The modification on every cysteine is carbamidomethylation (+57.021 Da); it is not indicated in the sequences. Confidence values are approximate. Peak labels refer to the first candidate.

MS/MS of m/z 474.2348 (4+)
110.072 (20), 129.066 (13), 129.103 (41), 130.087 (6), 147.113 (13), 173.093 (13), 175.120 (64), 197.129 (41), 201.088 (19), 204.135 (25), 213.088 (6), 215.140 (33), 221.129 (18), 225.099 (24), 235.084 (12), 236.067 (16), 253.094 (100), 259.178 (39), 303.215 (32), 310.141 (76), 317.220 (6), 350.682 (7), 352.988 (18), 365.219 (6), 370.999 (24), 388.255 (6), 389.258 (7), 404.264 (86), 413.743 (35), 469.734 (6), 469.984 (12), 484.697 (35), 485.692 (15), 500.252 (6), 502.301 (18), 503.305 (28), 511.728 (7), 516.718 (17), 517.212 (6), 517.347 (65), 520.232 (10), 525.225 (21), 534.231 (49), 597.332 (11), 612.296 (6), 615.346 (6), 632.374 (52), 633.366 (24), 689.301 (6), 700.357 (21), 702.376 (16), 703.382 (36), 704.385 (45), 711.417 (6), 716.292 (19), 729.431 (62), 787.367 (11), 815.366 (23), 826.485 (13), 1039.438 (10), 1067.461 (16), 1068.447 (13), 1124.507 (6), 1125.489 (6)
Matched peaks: y1 at 175.120, y2 at 303.215, y3 at 404.264, y4 at 517.347, y4^2 at 259.178, y5 at 632.374, y6 at 729.431, y6^2 at 365.219, y7 at 826.485, y7^2 at 413.743, b2 at 253.094, b8^2 at 484.697, b9 at 1067.461, b9^2 at 534.231, y5-NH3 at 615.346, y6-H2O at 711.417, b2-H2O at 235.084, b9-H2O^2 at 525.225, a2 at 225.099, p-NH3^4 at 469.734, int VP at 197.129, int PD at 213.088, int LT at 215.140, int PPD at 310.141, int DREV at 500.252, immonium H at 110.072, p-NH3^4+i at 469.984
Top candidate: DHSNNDREVPPDLTKR isolated at M+1
Confidence: 0.80
Observed mass: 1892.910 Da (M+1 peak)

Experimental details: The biological material was derived from Homo sapiens. Digestion of the proteins employed trypsin. Dissociation method: HCD.